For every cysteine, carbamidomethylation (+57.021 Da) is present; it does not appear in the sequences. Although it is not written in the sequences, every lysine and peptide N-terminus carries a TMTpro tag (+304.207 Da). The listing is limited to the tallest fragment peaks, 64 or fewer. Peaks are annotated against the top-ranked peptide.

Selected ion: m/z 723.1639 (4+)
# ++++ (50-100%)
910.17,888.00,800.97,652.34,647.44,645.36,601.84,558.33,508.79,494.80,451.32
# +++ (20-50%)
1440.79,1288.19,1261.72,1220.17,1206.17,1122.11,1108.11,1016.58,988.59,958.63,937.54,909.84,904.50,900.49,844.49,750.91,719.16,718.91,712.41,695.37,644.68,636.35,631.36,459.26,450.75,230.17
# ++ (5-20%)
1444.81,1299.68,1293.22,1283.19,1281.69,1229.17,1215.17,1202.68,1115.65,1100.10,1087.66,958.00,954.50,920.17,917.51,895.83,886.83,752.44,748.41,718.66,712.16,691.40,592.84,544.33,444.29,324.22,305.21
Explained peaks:
- 451.32: y1+ +K
- 647.44: y3+ +PV
- 324.22: y3++
- 958.63: y6+ +PTL
- 752.44: y11++
- 800.97: y12++ +P
- 844.49: y13++ +S
- 888.00: y14++ +S
- 937.54: y15++ +V
- 1215.17: y21++
- 917.51: b6+
- 459.26: b6++
- 1016.58: b7+ +V
- 508.79: b7++
- 1115.65: b8+ +V
- 558.33: b8++
- 1202.68: b9+ +S
- 601.84: b9++
- 645.36: b10++ +S
- 750.91: b12++ +PN
- 644.68: b16+++
- 1122.11: b19++ +PTL
- 748.41: b19+++
- 1220.17: b21++ +PV
- 1206.17: y21-H2O++
- 900.49: b6-NH3+
- 450.75: b6-NH3++
- 592.84: b9-H2O++
- 636.35: b10-H2O++
- 958.00: b16-NH3++
- 988.59: a7+
- 1087.66: a8+
- 718.66: precursor-H2O++++
- 718.91: precursor-NH3++++
- 305.21: tag ion
- 719.16: precursor-NH3++++ isotope
Potential peptides:
#1 RPTSNGVVSSPNSTSRPTLPVK: 0.99
Modifications: only the fixed ones; Formula: C112[13C]14H215N33[15N]4O39; Monoisotopic mass: 2888.6329 Da; Bond coverage: 11 of 21; Taxon: Homo sapiens; Order taken from the database: P2-G6, S13-R16, P17-L19, P20-V21

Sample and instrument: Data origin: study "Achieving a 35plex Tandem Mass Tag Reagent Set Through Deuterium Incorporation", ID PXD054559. The sample was taken from Homo sapiens. Peptides were produced with trypsin as the protease. Acquired with HCD fragmentation.